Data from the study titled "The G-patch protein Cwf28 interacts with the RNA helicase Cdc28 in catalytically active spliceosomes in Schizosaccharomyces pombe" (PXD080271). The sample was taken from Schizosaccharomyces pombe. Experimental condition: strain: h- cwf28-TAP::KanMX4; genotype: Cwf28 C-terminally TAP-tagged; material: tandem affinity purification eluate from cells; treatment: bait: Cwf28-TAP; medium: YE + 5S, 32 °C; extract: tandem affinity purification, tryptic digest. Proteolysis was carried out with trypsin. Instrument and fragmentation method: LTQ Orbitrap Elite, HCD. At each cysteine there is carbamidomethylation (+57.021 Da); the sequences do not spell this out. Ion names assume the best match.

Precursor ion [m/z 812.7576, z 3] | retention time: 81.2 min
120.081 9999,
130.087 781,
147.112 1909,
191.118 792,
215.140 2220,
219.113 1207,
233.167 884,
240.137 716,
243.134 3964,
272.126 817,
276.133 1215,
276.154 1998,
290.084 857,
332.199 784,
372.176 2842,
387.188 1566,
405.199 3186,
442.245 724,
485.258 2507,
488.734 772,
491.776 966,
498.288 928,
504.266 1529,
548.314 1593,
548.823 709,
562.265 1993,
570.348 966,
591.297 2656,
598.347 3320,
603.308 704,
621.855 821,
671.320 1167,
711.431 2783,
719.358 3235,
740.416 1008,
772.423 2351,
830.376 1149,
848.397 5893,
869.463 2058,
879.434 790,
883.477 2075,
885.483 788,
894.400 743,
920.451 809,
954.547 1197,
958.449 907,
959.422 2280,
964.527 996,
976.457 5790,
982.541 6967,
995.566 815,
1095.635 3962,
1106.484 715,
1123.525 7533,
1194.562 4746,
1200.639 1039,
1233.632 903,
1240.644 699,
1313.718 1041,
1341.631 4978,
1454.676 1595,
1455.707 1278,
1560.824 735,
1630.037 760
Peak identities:
| m/z | ion |
|---|---|
| 120.081 | Imm-F |
| 130.087 | y(1)-17 |
| 147.112 | y(1) |
| 191.118 | internal-FA-28 |
| 215.140 | a(2) |
| 219.113 | internal-FA |
| 243.134 | b(2) |
| 272.126 | internal-DGV |
| 276.133 | internal-FQ |
| 276.154 | y(2) |
| 332.199 | internal-LFA |
| 372.176 | b(3) |
| 387.188 | y(3)-18 |
| 405.199 | y(3) |
| 485.258 | b(4) |
| 488.734 | y(8)^2+ |
| 504.266 | y(4) |
| 562.265 | y(9)^2+ |
| 570.348 | a(5) |
| 591.297 | y(5) |
| 598.347 | b(5) |
| 671.320 | y(11)^2+ |
| 711.431 | b(6) |
| 719.358 | y(6) |
| 848.397 | y(7) |
| 883.477 | b(8) |
| 954.547 | a(9) |
| 958.449 | y(8)-18 |
| 959.422 | y(8)-17 |
| 964.527 | b(9)-18 |
| 976.457 | y(8) |
| 982.541 | b(9) |
| 1095.635 | b(10) |
| 1123.525 | y(9) |
| 1194.562 | y(10) |
| 1313.718 | b(12) |
| 1341.631 | y(11) |
Possible peptides:
1) LEELLLDGVLFAFQEQSVEEK 0.99
Precursor error: +1.6 ppm; Cleavages seen: 18 of 20; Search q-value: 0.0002; From protein: U2 snRNP component prp10 (prp10, Q10178); Position in protein: 789-809; Taxon: Schizosaccharomyces pombe; Order taken from the database: L1-E2, D7-G8